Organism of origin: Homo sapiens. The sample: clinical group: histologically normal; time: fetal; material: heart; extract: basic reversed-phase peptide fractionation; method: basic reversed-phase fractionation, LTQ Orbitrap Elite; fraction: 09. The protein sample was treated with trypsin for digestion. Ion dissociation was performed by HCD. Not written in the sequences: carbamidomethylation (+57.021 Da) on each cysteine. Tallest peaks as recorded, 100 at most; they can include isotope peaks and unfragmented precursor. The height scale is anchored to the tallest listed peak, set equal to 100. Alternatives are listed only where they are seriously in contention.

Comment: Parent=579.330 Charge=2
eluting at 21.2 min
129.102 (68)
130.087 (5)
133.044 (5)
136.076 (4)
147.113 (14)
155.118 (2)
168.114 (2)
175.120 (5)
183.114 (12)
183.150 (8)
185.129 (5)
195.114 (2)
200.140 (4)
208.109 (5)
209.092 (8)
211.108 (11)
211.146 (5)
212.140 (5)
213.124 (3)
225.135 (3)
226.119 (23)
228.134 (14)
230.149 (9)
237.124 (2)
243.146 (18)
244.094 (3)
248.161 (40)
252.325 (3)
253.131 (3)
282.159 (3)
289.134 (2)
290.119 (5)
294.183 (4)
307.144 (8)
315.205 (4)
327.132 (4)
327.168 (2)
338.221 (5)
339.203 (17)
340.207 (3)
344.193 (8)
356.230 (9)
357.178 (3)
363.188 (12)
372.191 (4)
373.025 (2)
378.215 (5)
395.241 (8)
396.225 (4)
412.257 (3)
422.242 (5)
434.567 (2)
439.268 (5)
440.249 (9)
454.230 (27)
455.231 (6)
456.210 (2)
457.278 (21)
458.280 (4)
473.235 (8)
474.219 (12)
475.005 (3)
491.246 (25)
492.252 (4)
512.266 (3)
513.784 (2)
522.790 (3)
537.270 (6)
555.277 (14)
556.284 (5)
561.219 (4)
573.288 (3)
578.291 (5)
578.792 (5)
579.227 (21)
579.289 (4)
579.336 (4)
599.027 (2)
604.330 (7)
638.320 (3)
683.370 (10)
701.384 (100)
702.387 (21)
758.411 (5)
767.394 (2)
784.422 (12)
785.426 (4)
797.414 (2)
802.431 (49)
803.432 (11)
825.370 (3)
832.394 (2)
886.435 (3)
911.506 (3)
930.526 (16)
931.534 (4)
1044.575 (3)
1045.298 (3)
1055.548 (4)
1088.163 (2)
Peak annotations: 147.113 [y1 +K]; 248.161 [y2 +T]; 363.188 [y3 +D]; 491.246 [y4 +Q]; 604.330 [y5 +I]; 701.384 [y6 +P]; 802.431 [y7 +T]; 930.526 [y8 +K]; 1044.575 [y9 +N]; 522.790 [y9^2+]; 228.134 [b2 +LN]; 356.230 [b3 +K]; 457.278 [b4 +T]; 129.102 [y1-H2O]; 130.087 [y1-NH3]; 230.149 [y2-H2O]; 473.235 [y4-H2O]; 474.219 [y4-NH3]; 683.370 [y6-H2O]; 784.422 [y7-H2O]; 513.784 [y9-H2O^2+]; 211.108 [b2-NH3]; 338.221 [b3-H2O]; 339.203 [b3-NH3]; 439.268 [b4-H2O]; 440.249 [b4-NH3]; 200.140 [a2]; 183.150 [int. PI-CO]; 211.146 [int. PI]; 243.146 [int. NK]; 244.094 [int. QD]; 344.193 [int. NKT]; 357.178 [int. IQD]; 454.230 [int. PIQD]; 555.277 [int. PIQDT]; 340.207 [b3-NH3 isotope]; 455.231 [int. PIQD isotope]; 458.280 [b4 isotope]; 492.252 [y4 isotope]; 556.284 [int. PIQDT isotope]; 702.387 [y6 isotope]; 785.426 [y7-H2O isotope]; 803.432 [y7 isotope]; 931.534 [y8 isotope]
Peptide matches: {"LNKTPIQDTK": "99%"}
Formula: C50H88N14O17 | Theoretical neutral mass: 1156.6452 Da